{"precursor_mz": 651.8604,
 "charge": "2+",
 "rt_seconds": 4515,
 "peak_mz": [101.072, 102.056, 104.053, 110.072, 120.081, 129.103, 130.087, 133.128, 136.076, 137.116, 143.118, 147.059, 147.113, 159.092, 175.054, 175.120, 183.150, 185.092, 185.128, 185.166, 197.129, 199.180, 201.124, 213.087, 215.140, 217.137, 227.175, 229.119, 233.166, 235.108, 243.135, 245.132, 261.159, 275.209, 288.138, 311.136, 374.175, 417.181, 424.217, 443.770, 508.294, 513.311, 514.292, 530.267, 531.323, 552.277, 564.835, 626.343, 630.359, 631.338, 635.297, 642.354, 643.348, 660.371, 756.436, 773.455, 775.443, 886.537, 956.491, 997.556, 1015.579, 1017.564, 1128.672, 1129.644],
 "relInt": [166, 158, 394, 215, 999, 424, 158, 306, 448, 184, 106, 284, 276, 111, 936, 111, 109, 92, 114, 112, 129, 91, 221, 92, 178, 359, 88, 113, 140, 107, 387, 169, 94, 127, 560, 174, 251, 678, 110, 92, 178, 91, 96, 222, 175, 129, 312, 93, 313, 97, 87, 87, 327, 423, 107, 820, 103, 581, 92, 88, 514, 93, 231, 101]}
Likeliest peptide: (+43.01)-MLEILEQQKK (99%)
Precursor mass error: +3.8 ppm
Cleavages seen: 8 of 9
Protein's organism: Homo sapiens
Precursor neutral mass: 1301.706 Da
Assigned peaks: 147.11 y1 +K; 275.21 y2 +K; 531.32 y4 +QQ; 660.37 y5 +E; 773.46 y6 +L; 886.54 y7 +I; 443.77 y7 2+; 1015.58 y8 +E; 508.29 y8 2+; 1128.67 y9 +L; 564.84 y9 2+; 175.05 b1 +(+43.01)-M; 288.14 b2 +L; 417.18 b3 +E; 530.27 b4 +I; 643.35 b5 +L; 129.10 y1-H2O; 130.09 y1-NH3; 642.35 y5-H2O; 756.44 y6-NH3; 147.06 a1; 199.18 int. IL-CO; 215.14 int. LE-CO; 227.18 int. IL; 243.14 int. LE; 101.07 imm. Q; 102.06 imm. E; 104.05 imm. M

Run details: The biological material was derived from Homo sapiens. The digesting enzyme was trypsin. Which fragmentation method? HCD.